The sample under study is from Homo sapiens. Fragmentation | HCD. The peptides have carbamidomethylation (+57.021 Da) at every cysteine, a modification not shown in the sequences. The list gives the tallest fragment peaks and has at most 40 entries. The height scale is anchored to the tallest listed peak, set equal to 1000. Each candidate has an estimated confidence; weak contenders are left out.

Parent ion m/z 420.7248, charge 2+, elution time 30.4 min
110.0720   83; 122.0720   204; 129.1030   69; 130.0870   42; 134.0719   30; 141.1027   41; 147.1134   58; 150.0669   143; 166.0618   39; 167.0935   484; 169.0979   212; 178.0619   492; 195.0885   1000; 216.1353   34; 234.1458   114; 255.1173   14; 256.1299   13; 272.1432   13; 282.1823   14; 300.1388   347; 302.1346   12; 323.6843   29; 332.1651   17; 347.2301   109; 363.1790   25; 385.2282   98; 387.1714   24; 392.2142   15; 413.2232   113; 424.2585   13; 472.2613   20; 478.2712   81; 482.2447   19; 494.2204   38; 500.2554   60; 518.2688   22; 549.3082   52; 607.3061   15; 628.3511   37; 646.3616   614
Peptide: GHPAMLSK
Estimated confidence: 0.99
Elemental formula: C36H61N11O10S
Theoretical neutral mass: 839.4324 Da
Precursor error: +3.2 ppm
Share of listed intensity explained: 76%
Protein match: Ubiquitin carboxyl-terminal hydrolase 9X (USP9X, Q93008)
Location: 1705-1712
Organism: Homo sapiens
Stretches of unproven order: none
Identified fragments: 195.0885 b2, 646.3616 y6, 167.0935 a2, 300.1388 internal-PAM, 169.0979 internal-PA, 234.1458 y2, 413.2232 internal-PAML, 347.2301 y3, 110.0720 imm H, 478.2712 y4, 129.1030 y1-H2O, 500.2554 internal-PAMLS, 147.1134 y1, 549.3082 y5, 130.0870 y1-NH3, 141.1027 internal-PA-CO, 494.2204 b5, 628.3511 y6-H2O, 216.1353 y2-H2O, 323.6843 y6^2, 363.1790 b4, 332.1651 internal-MLS, 392.2142 y7^2, 607.3061 b6